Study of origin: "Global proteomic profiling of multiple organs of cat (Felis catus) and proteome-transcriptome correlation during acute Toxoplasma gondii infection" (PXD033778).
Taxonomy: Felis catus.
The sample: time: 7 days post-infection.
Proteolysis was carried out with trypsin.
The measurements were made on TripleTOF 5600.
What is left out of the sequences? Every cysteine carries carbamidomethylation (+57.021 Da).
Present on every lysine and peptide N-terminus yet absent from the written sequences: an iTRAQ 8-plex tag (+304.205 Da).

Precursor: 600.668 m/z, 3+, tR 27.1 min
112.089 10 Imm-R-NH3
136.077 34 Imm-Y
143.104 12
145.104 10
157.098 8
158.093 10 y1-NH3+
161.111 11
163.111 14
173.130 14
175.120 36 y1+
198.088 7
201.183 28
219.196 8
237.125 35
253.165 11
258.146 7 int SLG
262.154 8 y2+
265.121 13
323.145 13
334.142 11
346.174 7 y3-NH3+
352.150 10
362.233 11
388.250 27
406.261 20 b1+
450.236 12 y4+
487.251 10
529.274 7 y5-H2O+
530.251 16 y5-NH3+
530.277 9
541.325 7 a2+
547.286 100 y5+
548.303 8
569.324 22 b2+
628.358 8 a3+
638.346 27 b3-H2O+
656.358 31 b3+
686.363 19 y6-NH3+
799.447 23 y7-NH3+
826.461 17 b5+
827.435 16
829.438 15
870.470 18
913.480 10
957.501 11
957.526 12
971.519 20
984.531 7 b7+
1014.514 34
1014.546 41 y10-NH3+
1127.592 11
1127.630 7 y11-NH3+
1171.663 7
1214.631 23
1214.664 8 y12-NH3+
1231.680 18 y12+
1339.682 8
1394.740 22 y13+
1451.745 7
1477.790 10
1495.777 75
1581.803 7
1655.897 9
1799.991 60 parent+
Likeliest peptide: TYSLGSALRPSTSR
ID confidence: 0.99
PTMs: only the fixed ones
Formula: C70[13C]7H130N23[15N]O25
Explained intensity: 51%
Bonds covered: 9 of 13
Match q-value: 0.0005
Neutral mass: 1798.982 Da